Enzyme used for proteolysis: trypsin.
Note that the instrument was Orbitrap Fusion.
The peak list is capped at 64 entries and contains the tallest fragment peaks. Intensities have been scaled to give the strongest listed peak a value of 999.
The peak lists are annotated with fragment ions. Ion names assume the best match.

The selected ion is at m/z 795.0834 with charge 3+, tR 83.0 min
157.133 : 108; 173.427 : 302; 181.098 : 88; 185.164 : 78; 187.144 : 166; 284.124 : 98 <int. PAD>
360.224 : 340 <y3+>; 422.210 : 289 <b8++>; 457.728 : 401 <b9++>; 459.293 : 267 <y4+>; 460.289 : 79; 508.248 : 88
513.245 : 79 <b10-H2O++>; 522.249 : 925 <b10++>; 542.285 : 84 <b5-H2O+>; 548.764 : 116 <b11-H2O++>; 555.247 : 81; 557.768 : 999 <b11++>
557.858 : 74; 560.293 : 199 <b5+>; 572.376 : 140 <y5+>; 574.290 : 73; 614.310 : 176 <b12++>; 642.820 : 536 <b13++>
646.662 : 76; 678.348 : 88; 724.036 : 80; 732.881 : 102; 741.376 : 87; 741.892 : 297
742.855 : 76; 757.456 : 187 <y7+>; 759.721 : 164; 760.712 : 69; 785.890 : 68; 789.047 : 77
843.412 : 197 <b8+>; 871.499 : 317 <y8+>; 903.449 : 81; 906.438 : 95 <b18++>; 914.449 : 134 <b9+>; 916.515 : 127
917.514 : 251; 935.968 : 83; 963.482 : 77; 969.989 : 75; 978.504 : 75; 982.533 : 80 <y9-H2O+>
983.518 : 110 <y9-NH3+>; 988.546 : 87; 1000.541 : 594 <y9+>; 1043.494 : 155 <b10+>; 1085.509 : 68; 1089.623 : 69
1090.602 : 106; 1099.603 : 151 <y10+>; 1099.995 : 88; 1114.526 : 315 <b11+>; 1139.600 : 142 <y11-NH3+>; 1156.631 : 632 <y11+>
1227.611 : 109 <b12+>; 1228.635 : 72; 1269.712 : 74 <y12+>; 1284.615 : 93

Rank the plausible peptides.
{"HIHATPADAEALGVENGQIVNVK": "99%"}

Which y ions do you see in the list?
y3, y4, y5, y7, y8, y9, y10, y11 and y12.

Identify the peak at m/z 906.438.
m/z 906.438, ion b18++, the first 18 residues (HIHATPADAEALGVENGQ), charge 2+.

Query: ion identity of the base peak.
The signal at m/z 557.768 is annotated b11++: the first 11 residues (HIHATPADAEA), charge 2+.

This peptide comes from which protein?
Phosphate propanoyltransferase (CLOSTASPAR_02636, C0D055, [Clostridium] asparagiforme), residues 120 to 142.